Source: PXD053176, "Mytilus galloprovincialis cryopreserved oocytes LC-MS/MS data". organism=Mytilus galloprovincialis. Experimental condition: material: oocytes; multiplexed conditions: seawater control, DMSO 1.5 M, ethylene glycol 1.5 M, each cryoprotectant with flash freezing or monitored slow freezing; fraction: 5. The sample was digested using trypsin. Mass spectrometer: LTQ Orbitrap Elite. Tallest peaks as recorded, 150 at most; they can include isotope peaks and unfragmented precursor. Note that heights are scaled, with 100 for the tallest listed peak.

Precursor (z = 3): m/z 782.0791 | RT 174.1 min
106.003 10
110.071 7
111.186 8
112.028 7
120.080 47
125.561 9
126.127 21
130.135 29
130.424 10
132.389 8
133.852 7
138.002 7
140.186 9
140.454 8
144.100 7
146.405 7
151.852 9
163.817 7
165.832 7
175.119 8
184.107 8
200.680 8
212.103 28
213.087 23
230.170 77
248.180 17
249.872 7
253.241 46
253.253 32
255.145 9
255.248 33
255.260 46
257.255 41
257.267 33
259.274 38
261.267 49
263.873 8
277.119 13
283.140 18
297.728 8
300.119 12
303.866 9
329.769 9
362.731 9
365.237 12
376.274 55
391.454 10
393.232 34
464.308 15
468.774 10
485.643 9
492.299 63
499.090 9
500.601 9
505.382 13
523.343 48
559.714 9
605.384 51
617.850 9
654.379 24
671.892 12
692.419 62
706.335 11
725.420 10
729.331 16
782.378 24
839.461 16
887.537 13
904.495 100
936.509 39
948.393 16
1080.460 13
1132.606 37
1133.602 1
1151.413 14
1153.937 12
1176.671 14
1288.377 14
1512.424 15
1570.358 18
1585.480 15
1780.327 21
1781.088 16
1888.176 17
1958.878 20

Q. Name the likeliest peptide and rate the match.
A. (tmt)-YVLSPDVEFEPNAMFK(tmt)
Estimated probability: 99%
Runners-up: none found

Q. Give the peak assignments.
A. imm. F at 120.080, tag reporter at 126.127, tag reporter at 130.135, tag ion at 230.170, int. PNA at 283.140, int. SPD at 300.119, a1 at 365.237, y1 at 376.274, b1 at 393.232, a2 at 464.308, b2 at 492.299, y2 at 523.343, b3 at 605.384, y3 at 654.379, b4 at 692.419, y4 at 725.420, y5 at 839.461, b6 at 904.495, y6 at 936.509, b8 at 1132.606, b8 M+1 at 1133.602

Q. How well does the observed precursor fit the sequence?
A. The error is -3.1 ppm relative to the theoretical m/z of 782.0815.

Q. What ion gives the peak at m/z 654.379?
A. m/z: 654.379 | Ion: y3 | Description: the last 3 residues (MFK), charge 1+

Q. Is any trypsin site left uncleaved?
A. The peptide contains none.